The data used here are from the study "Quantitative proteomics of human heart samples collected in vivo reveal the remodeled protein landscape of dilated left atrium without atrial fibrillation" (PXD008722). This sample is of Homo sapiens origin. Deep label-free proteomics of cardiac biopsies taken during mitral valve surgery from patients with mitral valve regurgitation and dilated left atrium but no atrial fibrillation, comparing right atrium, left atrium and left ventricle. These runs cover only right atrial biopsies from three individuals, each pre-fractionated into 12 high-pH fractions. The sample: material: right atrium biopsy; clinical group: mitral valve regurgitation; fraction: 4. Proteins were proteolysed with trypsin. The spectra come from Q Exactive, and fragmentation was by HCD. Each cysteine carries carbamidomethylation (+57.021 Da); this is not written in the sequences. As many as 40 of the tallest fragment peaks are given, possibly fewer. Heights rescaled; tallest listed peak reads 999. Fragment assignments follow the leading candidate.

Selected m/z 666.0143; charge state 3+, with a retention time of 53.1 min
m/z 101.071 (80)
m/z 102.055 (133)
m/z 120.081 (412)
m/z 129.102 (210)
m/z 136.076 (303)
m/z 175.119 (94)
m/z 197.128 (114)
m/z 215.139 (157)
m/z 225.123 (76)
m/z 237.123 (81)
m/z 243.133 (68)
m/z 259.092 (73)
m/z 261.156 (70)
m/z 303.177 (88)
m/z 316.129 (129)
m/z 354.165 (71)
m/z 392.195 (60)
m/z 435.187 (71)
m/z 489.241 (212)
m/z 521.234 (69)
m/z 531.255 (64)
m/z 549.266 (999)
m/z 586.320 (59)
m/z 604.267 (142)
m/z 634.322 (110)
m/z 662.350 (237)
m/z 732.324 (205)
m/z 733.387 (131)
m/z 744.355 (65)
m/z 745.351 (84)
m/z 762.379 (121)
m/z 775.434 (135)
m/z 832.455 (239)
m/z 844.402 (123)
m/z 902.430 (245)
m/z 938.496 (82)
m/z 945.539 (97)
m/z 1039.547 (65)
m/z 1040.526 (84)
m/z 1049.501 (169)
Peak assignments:
- y4, 549.266
- y5 +I, 662.350
- y6 +L, 775.434
- y7 +Y, 938.496
- y8 +T, 1039.547
- b7, 844.402
- y1-18, 129.102
- y3-17, 435.187
- y4-18, 531.255
- b9-18, 1040.526
- immonium Q, 101.071
- immonium E, 102.055
- immonium Y, 136.076
Proposed sequence: IDKQETEITYLIPW[Dioxidation]SK
ID confidence: 40%
Not ruled out: n/a